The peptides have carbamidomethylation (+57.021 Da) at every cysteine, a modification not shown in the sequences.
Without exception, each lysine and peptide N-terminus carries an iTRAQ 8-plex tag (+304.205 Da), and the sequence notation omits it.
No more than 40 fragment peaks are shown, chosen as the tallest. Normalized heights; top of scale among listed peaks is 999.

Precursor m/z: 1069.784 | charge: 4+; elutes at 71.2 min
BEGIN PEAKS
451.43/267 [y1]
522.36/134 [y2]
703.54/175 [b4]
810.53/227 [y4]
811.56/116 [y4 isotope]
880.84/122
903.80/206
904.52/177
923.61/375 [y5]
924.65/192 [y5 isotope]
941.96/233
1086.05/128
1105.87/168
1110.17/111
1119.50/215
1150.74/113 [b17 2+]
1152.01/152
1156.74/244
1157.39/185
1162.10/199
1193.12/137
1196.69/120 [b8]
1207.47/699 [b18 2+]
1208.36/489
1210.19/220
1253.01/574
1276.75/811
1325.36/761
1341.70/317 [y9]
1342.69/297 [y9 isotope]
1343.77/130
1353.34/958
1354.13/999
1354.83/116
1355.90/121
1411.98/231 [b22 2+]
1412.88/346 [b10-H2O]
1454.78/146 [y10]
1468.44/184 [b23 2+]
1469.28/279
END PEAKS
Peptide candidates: {"AIVDCGFEHPSEVQHECIPQAILGM(ox)DVLCQAK": "90%"}
Modified residues: oxidation on M25
Chemical formula: C170[13C]14H295N49[15N]2O57S4
Backbone bonds with an ion: 10 of 31
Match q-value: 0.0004
Residues whose order the peaks leave open: A1-D4, C5-E8, H9-C17, P19-I22, G24-V27, C29-Q30

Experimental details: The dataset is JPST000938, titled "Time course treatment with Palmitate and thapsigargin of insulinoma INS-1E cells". The sample material stems from Rattus rattus. Rat INS-1E insulinoma cells were treated with palmitate or thapsigargin over a time course (0, 4, 16, 24 h) in biological duplicate, each set labelled with iTRAQ 8-plex. The study maps the beta-cell proteome response to lipotoxicity and ER stress. Experimental condition: material: INS-1E insulinoma cells; strain: INS-1E. Digest: trypsin. Peptides were fragmented with CID and the spectra were recorded on LTQ Orbitrap Velos. Fragment tolerance: 0.5 m/z.